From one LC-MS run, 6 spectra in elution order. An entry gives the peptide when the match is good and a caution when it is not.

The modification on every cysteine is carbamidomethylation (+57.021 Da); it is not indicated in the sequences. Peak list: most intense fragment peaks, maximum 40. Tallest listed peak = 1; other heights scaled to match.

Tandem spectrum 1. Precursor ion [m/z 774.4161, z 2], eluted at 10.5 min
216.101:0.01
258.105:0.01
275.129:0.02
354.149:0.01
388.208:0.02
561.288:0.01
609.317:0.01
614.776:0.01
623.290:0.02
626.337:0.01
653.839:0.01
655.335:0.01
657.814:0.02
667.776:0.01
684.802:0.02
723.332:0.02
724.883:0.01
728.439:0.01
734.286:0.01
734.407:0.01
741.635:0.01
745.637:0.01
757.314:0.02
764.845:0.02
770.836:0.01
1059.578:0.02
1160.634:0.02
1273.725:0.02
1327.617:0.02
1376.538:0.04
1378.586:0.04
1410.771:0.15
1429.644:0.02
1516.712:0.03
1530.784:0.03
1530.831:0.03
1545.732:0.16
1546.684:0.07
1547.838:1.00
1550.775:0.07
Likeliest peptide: HHLTTSNGTLPITR, probability 40%
Observed mass: 1546.818 Da
Matched peaks: 275.129 b2, 388.208 b3, 1059.578 y10, 1160.634 y11, 1273.725 y12, 1410.771 y13, 1547.838 prec

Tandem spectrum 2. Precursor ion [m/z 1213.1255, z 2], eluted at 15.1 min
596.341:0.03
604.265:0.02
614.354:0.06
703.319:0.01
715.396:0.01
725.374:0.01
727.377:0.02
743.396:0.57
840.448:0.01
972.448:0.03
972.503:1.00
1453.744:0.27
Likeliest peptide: no reliable match
Observed mass: 2424.236 Da

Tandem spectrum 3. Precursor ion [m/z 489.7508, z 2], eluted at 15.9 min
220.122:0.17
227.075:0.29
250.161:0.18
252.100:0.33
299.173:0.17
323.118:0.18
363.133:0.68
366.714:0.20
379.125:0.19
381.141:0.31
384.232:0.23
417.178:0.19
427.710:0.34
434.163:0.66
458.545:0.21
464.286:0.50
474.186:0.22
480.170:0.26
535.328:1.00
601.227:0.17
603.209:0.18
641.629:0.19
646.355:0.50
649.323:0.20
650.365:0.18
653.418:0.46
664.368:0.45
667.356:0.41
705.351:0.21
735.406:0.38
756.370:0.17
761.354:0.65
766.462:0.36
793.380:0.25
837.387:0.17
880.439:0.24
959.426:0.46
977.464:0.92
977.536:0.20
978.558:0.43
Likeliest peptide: ENAEAFLGK, probability 85%
PTMs: none
Intensity explained: 21%
Observed mass: 977.487 Da
Matched peaks: 464.286 y4, 535.328 y5, 646.355 y6-H2O, 664.368 y6, 735.406 y7

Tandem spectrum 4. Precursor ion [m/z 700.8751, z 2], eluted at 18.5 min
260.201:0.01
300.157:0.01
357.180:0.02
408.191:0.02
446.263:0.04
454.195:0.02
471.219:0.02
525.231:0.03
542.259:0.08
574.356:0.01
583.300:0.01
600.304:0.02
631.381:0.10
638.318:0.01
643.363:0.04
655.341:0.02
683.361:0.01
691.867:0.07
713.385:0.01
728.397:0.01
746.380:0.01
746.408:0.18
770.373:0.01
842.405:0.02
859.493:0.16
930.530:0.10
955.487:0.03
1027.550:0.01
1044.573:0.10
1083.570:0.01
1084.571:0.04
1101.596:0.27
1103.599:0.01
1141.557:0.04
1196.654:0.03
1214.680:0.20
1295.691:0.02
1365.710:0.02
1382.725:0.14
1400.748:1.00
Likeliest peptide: unknown
Observed mass: 1399.736 Da

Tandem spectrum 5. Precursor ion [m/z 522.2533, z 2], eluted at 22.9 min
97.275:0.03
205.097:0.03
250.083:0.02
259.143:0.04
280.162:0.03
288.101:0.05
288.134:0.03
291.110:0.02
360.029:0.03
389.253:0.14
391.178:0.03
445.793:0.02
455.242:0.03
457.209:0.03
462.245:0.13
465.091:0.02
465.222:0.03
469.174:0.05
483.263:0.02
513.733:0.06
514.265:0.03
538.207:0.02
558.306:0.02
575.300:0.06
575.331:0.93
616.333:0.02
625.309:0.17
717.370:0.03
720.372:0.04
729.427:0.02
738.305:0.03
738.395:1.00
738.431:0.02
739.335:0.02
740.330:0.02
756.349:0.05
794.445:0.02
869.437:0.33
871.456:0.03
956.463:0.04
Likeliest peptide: SSMYWTRL, probability 95%
PTMs: none
Intensity explained: 72%
Observed mass: 1042.492 Da
Matched peaks: 288.101 b3-H2O, 288.134 int(WT), 389.253 y3, 469.174 b4, 513.733 prec-NH3^2+, 558.306 y4-NH3, 575.331 y4, 720.372 y5-H2O, 738.305 b6-H2O, 738.395 y5, 869.437 y6, 956.463 y7

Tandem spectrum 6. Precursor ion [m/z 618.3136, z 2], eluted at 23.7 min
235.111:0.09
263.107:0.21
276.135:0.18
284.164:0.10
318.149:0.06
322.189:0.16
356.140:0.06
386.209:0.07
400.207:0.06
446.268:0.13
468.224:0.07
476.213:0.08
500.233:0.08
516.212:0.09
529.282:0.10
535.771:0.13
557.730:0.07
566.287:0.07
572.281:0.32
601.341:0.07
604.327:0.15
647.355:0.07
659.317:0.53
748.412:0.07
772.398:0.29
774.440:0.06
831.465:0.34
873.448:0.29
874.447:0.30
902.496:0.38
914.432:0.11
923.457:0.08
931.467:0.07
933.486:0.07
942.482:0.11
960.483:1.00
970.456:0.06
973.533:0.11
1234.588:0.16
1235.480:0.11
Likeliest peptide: FQSTLSSYFR, probability 90%
PTMs: none
Intensity explained: 53%
Observed mass: 1234.613 Da
Matched peaks: 276.135 b2, 322.189 y2, 468.224 y3-NH3, 535.771 y9-H2O^2+, 572.281 y4, 659.317 y5, 772.398 y6, 873.448 y7, 874.447 y7 13C, 914.432 b8, 942.482 y8-H2O, 960.483 y8

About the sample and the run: Protease: trypsin. Acquired on timsTOF Pro.